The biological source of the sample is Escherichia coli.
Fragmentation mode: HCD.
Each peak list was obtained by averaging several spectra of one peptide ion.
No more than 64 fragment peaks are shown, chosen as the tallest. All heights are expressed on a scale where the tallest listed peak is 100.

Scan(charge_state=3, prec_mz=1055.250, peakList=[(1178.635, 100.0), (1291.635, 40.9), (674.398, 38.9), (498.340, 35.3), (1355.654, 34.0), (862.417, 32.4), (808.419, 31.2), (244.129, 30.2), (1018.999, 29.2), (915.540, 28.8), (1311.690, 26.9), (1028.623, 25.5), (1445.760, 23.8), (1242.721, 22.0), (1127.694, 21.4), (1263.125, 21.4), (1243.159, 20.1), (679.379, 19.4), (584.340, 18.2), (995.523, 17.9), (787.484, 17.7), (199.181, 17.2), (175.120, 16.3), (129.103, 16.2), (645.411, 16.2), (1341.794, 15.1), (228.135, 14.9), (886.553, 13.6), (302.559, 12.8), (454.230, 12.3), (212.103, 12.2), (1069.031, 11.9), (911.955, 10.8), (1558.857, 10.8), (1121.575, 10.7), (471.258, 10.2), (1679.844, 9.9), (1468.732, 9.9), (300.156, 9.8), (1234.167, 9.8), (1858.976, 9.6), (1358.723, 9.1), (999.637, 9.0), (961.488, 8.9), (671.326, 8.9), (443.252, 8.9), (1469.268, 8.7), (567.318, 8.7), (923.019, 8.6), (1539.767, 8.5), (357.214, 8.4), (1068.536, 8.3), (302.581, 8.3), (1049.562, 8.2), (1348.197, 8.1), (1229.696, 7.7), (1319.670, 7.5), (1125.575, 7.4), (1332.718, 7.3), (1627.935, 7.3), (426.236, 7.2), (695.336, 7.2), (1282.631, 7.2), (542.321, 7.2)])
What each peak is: [(175.120, "y1 +R"), (498.340, "y4 +PLL"), (645.411, "y5 +F"), (886.553, "y7 +QL"), (999.637, "y8 +I"), (1229.696, "y10 +DD"), (1358.723, "y11 +E"), (1445.760, "y12 +S"), (1558.857, "y13 +L"), (1858.976, "y16 +NGE"), (1234.167, "y22(2+)"), (228.135, "b2 +(carb)-AL"), (471.258, "b4 +DK"), (584.340, "b5 +L"), (454.230, "b4-17"), (567.318, "b5-17"), (300.156, "int GEL"), (357.214, "int LDK")]
Candidates:
1. (carb)-ALDKLIVKPNAVNGELSEDDIQLFPLLR - 0.80
2. ALDK(carb)LIVKPNAVNGELSEDDIQLFPLLR - 0.15
Taxon: Escherichia coli